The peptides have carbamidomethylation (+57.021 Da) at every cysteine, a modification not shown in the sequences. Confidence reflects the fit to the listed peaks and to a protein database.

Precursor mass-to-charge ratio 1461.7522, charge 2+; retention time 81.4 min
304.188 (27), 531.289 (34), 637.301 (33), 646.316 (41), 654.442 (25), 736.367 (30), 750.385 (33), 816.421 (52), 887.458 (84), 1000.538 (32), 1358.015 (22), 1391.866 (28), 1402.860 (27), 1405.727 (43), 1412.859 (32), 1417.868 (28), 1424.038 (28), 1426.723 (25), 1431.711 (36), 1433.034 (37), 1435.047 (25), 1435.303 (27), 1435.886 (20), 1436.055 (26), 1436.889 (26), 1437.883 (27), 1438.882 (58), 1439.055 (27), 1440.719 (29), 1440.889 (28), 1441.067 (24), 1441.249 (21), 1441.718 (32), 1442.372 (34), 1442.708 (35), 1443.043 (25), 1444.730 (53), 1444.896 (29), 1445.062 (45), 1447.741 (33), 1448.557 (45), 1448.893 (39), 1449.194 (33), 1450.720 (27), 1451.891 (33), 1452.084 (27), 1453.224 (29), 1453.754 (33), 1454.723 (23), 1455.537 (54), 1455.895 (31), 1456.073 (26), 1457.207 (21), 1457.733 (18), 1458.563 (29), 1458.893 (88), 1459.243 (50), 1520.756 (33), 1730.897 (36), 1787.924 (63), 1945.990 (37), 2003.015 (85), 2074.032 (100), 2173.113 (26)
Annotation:
531.289 y4
646.316 y5
816.421 y7
887.458 y8
1000.538 y9
1405.727 y12
1520.756 y13
1730.897 y15
1787.924 y16
1945.990 y18
2003.015 y19
2074.032 y20
2173.113 y21
637.301 b5
750.385 b6
1453.224 precursor-NH3++
Proposed sequence: IVTYCLVAGGTGPLDEYLIAGIDEINR [0.99]
Chemical formula: C130H208N32O42S; Monoisotopic mass: 2921.4845 Da; Precursor error: +1.8 ppm; Matched intensity: 33%; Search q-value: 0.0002; Species: Synechocystis sp.; Neutral mass: 2921.490 Da

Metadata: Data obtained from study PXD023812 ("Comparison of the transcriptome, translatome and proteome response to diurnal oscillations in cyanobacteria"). Sample species: Synechocystis sp. PCC 6803 substr. GT-I. Conditions of this sample: strain: PCC 6803 substrain GT-I; material: cells; medium: BG-11; setting: turbidostat photobioreactor, artificial day-night light regime, 7% CO2. Cleaved with trypsin. Acquired on Q Exactive HF with HCD.